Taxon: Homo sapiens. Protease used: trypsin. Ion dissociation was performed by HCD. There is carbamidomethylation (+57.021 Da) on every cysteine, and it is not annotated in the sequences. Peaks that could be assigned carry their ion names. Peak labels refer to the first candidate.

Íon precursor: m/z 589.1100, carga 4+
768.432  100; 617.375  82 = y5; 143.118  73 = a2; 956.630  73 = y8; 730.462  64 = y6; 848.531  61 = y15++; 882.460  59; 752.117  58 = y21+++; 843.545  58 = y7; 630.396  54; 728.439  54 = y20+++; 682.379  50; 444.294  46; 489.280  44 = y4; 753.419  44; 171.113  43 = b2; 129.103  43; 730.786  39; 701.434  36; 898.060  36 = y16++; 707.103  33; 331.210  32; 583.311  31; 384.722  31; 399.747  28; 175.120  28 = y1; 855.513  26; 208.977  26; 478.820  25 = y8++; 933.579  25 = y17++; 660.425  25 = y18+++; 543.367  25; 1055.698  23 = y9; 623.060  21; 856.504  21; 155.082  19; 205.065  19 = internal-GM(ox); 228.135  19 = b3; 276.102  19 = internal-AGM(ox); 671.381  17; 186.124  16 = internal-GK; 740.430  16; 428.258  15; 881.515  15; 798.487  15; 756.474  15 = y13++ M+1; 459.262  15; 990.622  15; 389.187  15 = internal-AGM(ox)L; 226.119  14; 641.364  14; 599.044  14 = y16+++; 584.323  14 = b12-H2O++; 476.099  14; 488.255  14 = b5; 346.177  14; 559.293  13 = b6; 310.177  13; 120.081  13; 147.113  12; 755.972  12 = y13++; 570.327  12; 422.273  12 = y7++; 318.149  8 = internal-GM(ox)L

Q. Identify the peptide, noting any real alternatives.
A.
- VAGM(ox)LAVGKEVNLVLLLKNLSR - 99%